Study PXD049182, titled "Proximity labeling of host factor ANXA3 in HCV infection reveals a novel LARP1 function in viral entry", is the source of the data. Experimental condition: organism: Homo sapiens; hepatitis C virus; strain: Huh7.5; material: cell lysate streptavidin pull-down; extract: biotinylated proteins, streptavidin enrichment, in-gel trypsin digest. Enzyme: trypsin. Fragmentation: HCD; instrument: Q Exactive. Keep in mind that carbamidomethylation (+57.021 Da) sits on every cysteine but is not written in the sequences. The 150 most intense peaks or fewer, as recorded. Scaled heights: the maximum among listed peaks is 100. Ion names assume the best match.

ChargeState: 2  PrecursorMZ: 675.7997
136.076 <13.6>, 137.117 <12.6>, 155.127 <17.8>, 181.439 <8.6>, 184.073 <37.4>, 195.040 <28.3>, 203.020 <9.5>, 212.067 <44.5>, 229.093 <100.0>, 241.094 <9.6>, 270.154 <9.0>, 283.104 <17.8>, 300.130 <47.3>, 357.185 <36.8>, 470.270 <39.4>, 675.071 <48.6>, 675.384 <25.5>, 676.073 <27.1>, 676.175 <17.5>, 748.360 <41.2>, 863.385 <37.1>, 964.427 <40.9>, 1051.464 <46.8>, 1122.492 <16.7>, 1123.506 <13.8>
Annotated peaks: 155.127 [y1 +K[+8.0142]], 270.154 [y2 +D], 357.185 [y3 +S], 470.270 [y4 +L], 748.360 [y6 +YD], 863.385 [y7 +D], 964.427 [y8 +T], 1051.464 [y9 +S], 1122.492 [y10 +A], 229.093 [b2 +NN], 300.130 [b3 +A], 137.117 [y1-H2O], 212.067 [b2-NH3], 283.104 [b3-NH3], 136.076 [immonium Y]
Possible peptides:
* NNASTDYDLSDK[+8.0142] | 0.99
Mods: a heavy SILAC label on K12; Formula: C48[13C]6H83N13[15N]2O25; Protein: Large ribosomal subunit protein uL3 (RPL3, P39023); Residues: 301-312; Precursor neutral mass: 1349.585 Da; Stretches of unproven order: Y7-D8